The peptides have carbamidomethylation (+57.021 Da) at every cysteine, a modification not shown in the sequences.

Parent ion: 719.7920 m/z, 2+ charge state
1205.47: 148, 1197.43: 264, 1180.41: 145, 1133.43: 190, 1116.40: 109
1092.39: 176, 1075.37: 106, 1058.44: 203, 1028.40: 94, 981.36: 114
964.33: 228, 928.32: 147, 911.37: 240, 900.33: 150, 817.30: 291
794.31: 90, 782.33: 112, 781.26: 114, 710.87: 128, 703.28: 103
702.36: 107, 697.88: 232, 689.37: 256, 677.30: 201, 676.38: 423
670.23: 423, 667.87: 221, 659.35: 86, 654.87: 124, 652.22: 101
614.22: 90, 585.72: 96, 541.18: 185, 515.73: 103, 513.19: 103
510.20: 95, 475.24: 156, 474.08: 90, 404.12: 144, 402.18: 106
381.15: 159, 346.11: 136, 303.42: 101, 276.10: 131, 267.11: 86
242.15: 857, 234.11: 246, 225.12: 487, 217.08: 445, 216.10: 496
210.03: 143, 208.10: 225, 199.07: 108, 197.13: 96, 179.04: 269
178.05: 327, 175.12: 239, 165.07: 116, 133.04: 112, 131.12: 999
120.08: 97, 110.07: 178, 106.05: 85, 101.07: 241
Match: LQCDQHEFM[Oxidation]QS [0.99]
PTMs: oxidation on M9
Formula: C58H87N17O22S2
Theoretical neutral mass: 1437.5653 Da
Backbone bonds with an ion: 8 of 10
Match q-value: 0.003
Species: Candidatus Nitrospira
Peak assignments:
- immonium Q, 101.07
- y_1, 106.05
- immonium H, 110.07
- immonium F, 120.08
- immonium C(cam), 133.04
- y_2-H2O, 216.10
- y_2-NH3, 217.08
- b_2-NH3, 225.12
- y_2, 234.11
- b_2, 242.15
- y_3, 381.15
- b_3, 402.18
- int QCD, 404.12
- int DQHE, 510.20
- int CDQH, 541.18
- b_6, 782.33
- y_6, 794.31
- b_7, 911.37
- b_8, 1058.44
- y_9-CH4SO, 1133.43
- y_9-NH3, 1180.41
- y_9, 1197.43
- b_9, 1205.47

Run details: The sample was taken from Candidatus Nitrospira inopinata. Proteolysis was carried out with trypsin. Acquired on Q Exactive HF with HCD.